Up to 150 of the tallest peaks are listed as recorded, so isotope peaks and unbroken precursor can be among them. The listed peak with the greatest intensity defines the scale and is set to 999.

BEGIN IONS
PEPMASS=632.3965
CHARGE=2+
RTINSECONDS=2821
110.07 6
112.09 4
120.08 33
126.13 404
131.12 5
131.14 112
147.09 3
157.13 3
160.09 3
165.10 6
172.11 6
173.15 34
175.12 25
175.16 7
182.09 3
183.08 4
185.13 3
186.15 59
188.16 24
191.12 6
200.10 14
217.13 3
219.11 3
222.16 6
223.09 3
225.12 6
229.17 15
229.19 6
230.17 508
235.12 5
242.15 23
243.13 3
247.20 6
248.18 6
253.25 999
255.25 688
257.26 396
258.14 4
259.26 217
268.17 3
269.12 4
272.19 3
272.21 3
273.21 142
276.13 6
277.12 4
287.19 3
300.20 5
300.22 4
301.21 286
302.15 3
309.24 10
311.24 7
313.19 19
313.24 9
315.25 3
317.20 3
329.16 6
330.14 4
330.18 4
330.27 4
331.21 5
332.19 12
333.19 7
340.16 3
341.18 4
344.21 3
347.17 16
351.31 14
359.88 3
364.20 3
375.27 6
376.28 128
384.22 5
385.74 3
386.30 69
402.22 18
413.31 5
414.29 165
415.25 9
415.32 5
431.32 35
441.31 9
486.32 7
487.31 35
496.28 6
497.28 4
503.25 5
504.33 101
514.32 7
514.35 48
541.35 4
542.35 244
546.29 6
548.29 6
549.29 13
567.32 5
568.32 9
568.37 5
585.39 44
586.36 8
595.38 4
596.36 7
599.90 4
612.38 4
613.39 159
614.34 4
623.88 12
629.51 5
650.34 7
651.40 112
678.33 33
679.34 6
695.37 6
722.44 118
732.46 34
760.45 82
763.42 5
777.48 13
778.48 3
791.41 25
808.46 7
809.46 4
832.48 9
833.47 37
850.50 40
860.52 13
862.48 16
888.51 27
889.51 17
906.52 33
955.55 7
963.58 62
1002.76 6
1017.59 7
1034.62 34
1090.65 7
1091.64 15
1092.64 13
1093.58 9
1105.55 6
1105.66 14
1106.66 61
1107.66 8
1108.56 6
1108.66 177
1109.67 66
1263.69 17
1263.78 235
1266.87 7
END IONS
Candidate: [+229.1629]-ALQAFQK[+229.1629] (prob. 99%)
Mods: a TMT 6/10/11-plex tag on the N-terminus and a TMT 6/10/11-plex tag on K7
Molecular formula: C53[13C]8H100N12[15N]2O14
Calculated mass: 1262.7753 Da
Precursor mass error: +2.5 ppm
Matched intensity: 48%
Cleavages seen: 6 of 6
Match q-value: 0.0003
Observed mass: 1262.778 Da
Order not fixed by the main ion series: none
Peak annotations:
376.28: y1+
504.33: y2+
651.40: y3+
722.44: y4+
850.50: y5+
963.58: y6+
301.21: b1+
414.29: b2+
542.35: b3+
613.39: b4+
760.45: b5+
888.51: b6+
486.32: y2-H2O+
487.31: y2-NH3+
833.47: y5-NH3+
595.38: b4-H2O+
596.36: b4-NH3+
273.21: a1+
386.30: a2+
514.35: a3+
585.39: a4+
732.46: a5+
860.52: a6+
623.88: prec-NH3++
1263.78: prec+
313.19: int(LQA)
347.17: int(QAF)
120.08: immonium F
230.17: tag ion
126.13: reporter ion
131.14: reporter ion

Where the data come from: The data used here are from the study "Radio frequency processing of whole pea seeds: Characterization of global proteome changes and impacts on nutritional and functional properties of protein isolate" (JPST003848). Species sampled: Lathyrus oleraceus subsp. oleraceus. Conditions of this sample: material: seed protein isolate. Digestion was done with trypsin. The spectra were recorded on Q Exactive.